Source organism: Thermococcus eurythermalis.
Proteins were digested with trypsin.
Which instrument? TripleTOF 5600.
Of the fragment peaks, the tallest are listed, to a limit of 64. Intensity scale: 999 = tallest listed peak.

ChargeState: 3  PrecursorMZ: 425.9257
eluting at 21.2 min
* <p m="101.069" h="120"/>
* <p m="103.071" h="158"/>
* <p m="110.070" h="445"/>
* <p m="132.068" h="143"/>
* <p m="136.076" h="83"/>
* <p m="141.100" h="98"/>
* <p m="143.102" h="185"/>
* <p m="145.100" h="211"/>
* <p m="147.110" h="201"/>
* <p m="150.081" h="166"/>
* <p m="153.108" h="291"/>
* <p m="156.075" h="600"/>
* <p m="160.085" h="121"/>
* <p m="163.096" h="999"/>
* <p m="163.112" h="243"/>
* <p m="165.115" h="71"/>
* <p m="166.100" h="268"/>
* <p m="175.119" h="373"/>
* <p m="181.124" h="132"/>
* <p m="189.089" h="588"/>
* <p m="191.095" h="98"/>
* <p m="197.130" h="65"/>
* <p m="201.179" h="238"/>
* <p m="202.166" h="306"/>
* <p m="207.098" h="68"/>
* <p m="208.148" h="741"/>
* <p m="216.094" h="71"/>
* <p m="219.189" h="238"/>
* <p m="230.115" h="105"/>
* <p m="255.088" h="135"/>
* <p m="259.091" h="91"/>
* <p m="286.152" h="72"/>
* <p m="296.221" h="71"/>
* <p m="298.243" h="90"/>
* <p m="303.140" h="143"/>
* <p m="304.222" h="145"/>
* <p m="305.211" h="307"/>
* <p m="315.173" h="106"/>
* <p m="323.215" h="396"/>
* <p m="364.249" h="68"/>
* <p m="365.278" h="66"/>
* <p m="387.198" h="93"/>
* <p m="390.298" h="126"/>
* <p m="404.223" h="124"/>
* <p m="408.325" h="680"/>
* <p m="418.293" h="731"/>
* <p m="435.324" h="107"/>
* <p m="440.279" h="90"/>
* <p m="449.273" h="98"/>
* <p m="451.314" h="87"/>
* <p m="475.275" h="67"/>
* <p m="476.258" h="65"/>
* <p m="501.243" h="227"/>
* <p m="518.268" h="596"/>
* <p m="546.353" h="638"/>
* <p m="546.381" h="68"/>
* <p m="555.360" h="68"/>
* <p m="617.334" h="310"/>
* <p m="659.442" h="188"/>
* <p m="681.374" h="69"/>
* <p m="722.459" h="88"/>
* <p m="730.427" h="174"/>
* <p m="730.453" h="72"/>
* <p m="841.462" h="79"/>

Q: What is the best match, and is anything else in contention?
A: (itraq8)-LQLVNTQR (near certain)

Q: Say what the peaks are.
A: 101.069 is imm. Q, 175.119 is y1, 286.152 is y2-NH3, 305.211 is intact tag, 387.198 is y3-NH3, 390.298 is a1, 404.223 is y3, 418.293 is b1, 501.243 is y4-NH3, 518.268 is y4, 546.353 is b2, 617.334 is y5, 659.442 is b3, 730.427 is y6, 841.462 is y7-NH3

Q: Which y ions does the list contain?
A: y1, y3, y4, y5 and y6.

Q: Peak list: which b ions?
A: b1, b2 and b3.